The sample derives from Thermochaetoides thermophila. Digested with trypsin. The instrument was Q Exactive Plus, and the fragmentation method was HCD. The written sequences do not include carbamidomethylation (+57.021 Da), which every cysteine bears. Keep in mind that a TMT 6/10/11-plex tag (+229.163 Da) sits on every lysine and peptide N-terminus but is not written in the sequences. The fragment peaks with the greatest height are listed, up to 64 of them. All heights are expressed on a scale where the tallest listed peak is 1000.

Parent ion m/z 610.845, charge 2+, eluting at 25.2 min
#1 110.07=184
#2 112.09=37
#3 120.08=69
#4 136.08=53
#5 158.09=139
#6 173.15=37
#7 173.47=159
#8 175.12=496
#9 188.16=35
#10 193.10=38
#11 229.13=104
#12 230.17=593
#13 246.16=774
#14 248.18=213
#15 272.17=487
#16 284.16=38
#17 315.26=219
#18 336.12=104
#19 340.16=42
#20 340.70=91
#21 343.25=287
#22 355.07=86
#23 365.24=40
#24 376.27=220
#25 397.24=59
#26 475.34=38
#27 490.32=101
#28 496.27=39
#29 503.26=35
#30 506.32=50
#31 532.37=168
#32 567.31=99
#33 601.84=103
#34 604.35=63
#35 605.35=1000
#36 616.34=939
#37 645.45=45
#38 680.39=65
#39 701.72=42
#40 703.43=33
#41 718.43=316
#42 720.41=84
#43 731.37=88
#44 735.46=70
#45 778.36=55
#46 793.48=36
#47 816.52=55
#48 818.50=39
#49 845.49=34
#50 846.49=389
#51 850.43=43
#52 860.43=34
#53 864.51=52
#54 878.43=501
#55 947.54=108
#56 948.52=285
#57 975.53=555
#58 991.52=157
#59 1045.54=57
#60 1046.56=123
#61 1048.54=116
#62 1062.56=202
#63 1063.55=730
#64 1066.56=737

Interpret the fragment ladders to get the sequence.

Precursor: m/z 610.845; charge: 2+; neutral mass: 1219.675 Da.

The y series is read from the C-terminus and starts from water plus a proton (19.018):
y1 175.12: +156.10 = R
y2 246.16: +71.04 = A
y4 503.26: +257.10 = a gap consistent with A + W, or C(+57.02) + P, or E + Q
y5 616.34: +113.08 = L/I
y6 731.37: +115.03 = D
y7 878.43: +147.06 = F
MH+ - last y ion: 342.25 = L/I with the terminal +229.16

Reading the b ions from the N-terminus, with a proton (1.007) as the start:
b1 343.25: +342.24 = L/I with the terminal +229.16
b2 490.32: +147.07 = F
b3 605.35: +115.03 = D
b4 718.43: +113.08 = L/I
b5 846.49: +128.06 = Q
b6 975.53: +129.04 = E
b7 1046.56: +71.03 = A
From the last b ion up to MH+ less water: 156.11 = R

The peptide IFDLQEAR is the match, with a theoretical mass of 1219.676 Da. The steps do not tell L from I, so the letters chosen there are not shown by the ladders.

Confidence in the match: 99%
Peak assignments:
- imm R-NH3, 112.09
- imm F, 120.08
- y1-NH3, 158.09
- y1, 175.12
- y2-NH3, 229.13
- whole tag, 230.17
- y2, 246.16
- a1, 315.26
- b1, 343.25
- b2, 490.32
- y4, 503.26
- precursor-H2O++, 601.84
- b3, 605.35
- y5, 616.34
- b4, 718.43
- y6, 731.37
- a5, 818.50
- b5, 846.49
- y7-H2O, 860.43
- y7, 878.43
- a6, 947.54
- b6, 975.53
- b7, 1046.56